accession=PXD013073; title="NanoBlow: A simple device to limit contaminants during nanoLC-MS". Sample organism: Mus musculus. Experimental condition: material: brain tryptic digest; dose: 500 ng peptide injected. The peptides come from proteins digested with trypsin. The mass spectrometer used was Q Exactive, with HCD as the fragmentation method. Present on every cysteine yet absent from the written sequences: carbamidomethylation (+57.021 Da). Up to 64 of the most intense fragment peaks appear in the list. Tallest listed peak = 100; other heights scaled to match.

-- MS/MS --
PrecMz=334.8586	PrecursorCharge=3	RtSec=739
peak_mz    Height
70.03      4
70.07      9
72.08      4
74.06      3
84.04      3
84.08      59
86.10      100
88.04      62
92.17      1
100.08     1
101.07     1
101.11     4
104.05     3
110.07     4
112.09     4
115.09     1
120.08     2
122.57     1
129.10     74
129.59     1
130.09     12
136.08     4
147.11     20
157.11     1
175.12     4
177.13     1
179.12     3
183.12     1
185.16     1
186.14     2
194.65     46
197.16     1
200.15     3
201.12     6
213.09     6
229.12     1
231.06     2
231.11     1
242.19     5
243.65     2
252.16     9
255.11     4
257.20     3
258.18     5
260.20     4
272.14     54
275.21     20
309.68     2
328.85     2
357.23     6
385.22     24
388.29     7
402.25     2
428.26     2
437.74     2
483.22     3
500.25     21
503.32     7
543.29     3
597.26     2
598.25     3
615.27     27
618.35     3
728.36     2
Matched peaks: y1 = 147.11, y1^2 = 74.06, y2 = 275.21, y3 = 388.29, y3^2 = 194.65, y4 = 503.32, y4^2 = 252.16, y5 = 618.35, y5^2 = 309.68, b2 = 272.14, b3 = 385.22, b4 = 500.25, b5 = 615.27, b6 = 728.36, y1-H2O = 129.10, y1-NH3 = 130.09, y2-H2O = 257.20, y2-NH3 = 258.18, y2-NH3^2 = 129.59, y3-NH3^2 = 186.14, y4-NH3^2 = 243.65, b2-NH3 = 255.11, b4-NH3 = 483.22, b5-H2O = 597.26, b5-NH3 = 598.25, a3 = 357.23, prec-H2O^3 = 328.85, DL-CO internal = 201.12, DL internal = 229.12, DD internal = 231.06, LK internal = 242.19, immonium K-NH3 = 84.08, immonium L/I = 86.10, immonium D = 88.04, immonium K = 101.11, immonium R-NH3 = 112.09
Putative peptide: RDLDDLKK
Confidence in the match: firm, 99%
Calculated monoisotopic mass: 1001.5506 Da; Error: +3.4 ppm; Matched intensity: 89%; Bonds covered: 6 of 7; Protein: Sodium/potassium-transporting ATPase subunit alpha-3 (Atp1a3, Q6PIC6); Position in protein: 20-27; Taxon: Mus musculus; Residues whose order the peaks leave open: R1-D2